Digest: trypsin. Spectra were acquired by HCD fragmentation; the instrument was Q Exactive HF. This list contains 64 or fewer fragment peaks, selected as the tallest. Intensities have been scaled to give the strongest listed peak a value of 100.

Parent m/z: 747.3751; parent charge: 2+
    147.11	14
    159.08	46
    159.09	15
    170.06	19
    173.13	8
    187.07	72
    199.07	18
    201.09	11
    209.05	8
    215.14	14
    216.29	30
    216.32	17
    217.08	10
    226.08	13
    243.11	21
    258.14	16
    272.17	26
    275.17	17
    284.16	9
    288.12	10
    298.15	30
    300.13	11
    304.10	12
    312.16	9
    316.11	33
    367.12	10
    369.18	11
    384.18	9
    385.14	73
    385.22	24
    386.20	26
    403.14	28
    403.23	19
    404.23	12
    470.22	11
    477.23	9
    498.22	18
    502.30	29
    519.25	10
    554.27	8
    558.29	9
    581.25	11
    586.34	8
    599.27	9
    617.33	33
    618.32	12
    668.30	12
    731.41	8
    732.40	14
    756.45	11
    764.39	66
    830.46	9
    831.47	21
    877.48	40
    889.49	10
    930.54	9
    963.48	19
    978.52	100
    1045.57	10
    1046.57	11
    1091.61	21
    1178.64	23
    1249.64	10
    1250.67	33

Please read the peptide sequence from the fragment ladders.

The 2+ precursor at m/z 747.3751 corresponds to a neutral mass of 1492.736 Da.

Reading the y ions from the C-terminus, with water plus a proton (19.018) as the start:
y1 147.11: +128.09 = K
y2 275.17: +128.06 = Q
y3 403.23: +128.06 = Q
y4 502.30: +99.07 = V
y5 617.33: +115.03 = D
y6 764.39: +147.06 = F
y7 877.48: +113.09 = L/I
y8 978.52: +101.04 = T
y9 1091.61: +113.09 = L/I
y10 1178.64: +87.03 = S
From the end of the y ladder to the whole peptide (MH+): 315.10 = a mass that would fit E + W

b series read N-terminus first; origin at a proton (1.007):
b ion 187.07: +186.06 = a mass that would fit W, or A + D, or E + G
b ion 316.11: +129.04 = E
b ion 403.14: +87.03 = S

Reading, N- to C-terminus: [186.06]ESLTLFDVQQK (unresolved stretches are given as masses). I and L are not distinguished.

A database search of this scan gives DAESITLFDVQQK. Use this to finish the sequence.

186.06: DA, 186.064 by calculation
Its calculated mass is 1492.741 Da, and the precursor gives 1492.736.

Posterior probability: 99%
Peak labels: 147.11 y1; 159.08 a2; 187.07 b2; 199.07 internal-ES-H2O; 201.09 internal-AE; 215.14 internal-IT; 217.08 internal-ES; 258.14 y2-NH3; 275.17 y2; 288.12 a3; 316.11 b3; 385.14 b4-H2O; 385.22 y3-H2O; 386.20 y3-NH3; 403.14 b4; 403.23 y3; 477.23 internal-TLFD; 498.22 b5-H2O; 502.30 y4; 599.27 b6-H2O; 617.33 y5; 764.39 y6; 877.48 y7; 978.52 y8; 1091.61 y9; 1178.64 y10